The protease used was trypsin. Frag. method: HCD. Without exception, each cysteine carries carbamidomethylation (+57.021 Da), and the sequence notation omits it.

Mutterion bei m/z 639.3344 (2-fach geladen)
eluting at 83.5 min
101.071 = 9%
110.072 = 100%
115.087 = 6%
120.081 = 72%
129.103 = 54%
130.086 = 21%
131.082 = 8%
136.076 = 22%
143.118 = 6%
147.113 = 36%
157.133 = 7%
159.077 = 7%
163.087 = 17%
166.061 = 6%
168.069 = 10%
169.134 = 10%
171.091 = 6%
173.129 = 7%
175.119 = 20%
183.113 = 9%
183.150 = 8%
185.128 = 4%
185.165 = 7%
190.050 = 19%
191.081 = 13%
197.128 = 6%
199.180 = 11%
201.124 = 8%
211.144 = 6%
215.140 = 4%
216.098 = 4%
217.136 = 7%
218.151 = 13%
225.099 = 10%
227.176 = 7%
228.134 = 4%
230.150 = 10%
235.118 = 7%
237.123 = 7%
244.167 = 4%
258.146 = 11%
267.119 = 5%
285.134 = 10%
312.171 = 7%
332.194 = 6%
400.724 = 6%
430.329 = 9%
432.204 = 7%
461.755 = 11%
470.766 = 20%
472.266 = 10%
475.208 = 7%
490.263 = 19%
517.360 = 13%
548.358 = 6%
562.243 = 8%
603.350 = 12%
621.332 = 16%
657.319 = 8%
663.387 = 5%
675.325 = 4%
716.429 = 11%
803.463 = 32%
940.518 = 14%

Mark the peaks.
110.072 = imm H, 120.081 = imm F, 129.103 = y1-H2O, 130.086 = y1-NH3, 131.082 = internal GT-CO, 147.113 = y1, 159.077 = internal GT, 163.087 = a1, 191.081 = b1, 199.180 = internal LL-CO, 201.124 = y2-NH3, 216.098 = internal TN, 218.151 = y2, 225.099 = internal HS, 227.176 = internal LL, 237.123 = y5-NH3^2+, 285.134 = internal FH, 332.194 = y3, 461.755 = y9-H2O^2+, 470.766 = y9^2+, 475.208 = b3, 490.263 = y5, 562.243 = b4, 603.350 = y6, 657.319 = b5-H2O, 675.325 = b5, 716.429 = y7, 803.463 = y8, 940.518 = y9

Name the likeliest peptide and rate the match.
(+43.01)-FFHSLLGTNAK 99%

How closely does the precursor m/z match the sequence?
That is an error of -1.7 ppm, since the calculated m/z is 639.3355.

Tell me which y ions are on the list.
y1, y2, y3, y5, y6, y7, y8 and y9.